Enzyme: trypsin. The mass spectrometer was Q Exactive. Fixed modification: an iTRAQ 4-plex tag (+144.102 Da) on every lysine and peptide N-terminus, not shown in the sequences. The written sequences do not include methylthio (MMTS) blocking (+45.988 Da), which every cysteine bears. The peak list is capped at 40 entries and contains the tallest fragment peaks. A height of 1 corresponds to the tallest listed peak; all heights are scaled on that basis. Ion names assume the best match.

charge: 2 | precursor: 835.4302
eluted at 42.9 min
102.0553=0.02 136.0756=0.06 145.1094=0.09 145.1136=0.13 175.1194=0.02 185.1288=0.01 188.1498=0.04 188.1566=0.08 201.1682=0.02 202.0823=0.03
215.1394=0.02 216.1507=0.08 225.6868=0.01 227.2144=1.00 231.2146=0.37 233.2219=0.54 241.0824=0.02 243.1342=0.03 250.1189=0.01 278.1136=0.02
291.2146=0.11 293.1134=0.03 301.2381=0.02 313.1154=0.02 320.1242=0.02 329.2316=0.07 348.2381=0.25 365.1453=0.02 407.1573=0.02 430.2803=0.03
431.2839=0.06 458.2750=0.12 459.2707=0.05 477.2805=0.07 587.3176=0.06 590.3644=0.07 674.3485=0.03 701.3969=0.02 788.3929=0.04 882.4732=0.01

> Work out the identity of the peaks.
291.2146 = y1 +K | 348.2381 = y2 +G | 477.2805 = y3 +E | 590.3644 = y4 +L | 882.4732 = y6 +YE | 329.2316 = b2 +AL | 458.2750 = b3 +E | 587.3176 = b4 +E | 674.3485 = b5 +S | 788.3929 = b6 +N | 459.2707 = y3-H2O | 701.3969 = y5-H2O | 188.1498 = a1 | 301.2381 = a2 | 430.2803 = a3 | 365.1453 = internal SNY | 407.1573 = internal NYE | 102.0553 = immonium E | 136.0756 = immonium Y | 145.1094 = whole tag

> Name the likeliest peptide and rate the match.
ALEESNYELEGK
Conf.: near certain, 99%

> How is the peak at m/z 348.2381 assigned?
m/z 348.2381 is y2: the last 2 residues (GK), charge 1+.

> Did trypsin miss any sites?
It has none.